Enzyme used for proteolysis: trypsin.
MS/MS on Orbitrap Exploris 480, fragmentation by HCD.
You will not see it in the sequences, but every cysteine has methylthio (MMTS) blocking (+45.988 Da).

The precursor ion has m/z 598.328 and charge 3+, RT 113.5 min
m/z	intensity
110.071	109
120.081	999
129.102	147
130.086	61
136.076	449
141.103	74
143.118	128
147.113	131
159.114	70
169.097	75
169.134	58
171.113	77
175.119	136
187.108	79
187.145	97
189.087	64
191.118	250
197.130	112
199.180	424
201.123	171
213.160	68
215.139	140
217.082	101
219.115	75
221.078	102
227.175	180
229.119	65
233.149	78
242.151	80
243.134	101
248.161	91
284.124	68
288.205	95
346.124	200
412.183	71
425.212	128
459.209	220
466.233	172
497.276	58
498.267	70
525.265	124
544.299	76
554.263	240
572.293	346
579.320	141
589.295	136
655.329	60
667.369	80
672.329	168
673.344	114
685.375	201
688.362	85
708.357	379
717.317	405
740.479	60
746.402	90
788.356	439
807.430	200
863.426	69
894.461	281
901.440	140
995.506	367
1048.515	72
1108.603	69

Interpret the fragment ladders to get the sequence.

Charge 3+ and m/z 598.328 put the neutral mass of the precursor at 1791.962 Da.

Stepping through the y ions from the C-terminus, beginning from water plus a proton (19.018):
y1 147.113: +128.095 = K
y2 248.161: +101.048 = T
y4 466.233: +218.072 = a mass that would fit A + M(+15.99), or M + S
y5 579.320: +113.087 = L/I
y6 708.357: +129.037 = E
y7 807.430: +99.073 = V
y8 894.461: +87.031 = S
y9 995.506: +101.045 = T
y10 1108.603: +113.097 = L/I
Gap between the last y ion and the whole peptide (MH+): 684.37 = a gap of unknown composition

b series | from N-terminus | start H+ (1.007):
b2 227.175: +226.168 = a gap consistent with L/I + L/I
b? 572.293: +345.118 = a gap of unknown composition
b? 685.375: +113.082 = L/I

Together the steps give <gap 226.168><gap 345.118>LLTSVEL<gap 218.072>TK, with each open stretch written as its mass. Mass does not tell L from I, so L stands for either.

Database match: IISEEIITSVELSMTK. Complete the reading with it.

II weighs 226.168, for the gap of 226.168.
SEE weighs 345.117, for the gap of 345.118.
SM weighs 218.073, for the gap of 218.072.
Whole peptide: calculated 1791.954 Da, measured 1791.962.

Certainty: secure, 99%
What each peak is:
y1-H2O 129.102
y1-NH3 130.086
y1 147.113
a2 199.180
b2 227.175
y2 248.161
SEE internal 346.124
ISEE internal 459.209
y4 466.233
y9++ 498.267
a5 544.299
b5 572.293
y5 579.320
b6-H2O 667.369
b6 685.375
y6 708.357
y7 807.430
y8 894.461
y9 995.506
y10 1108.603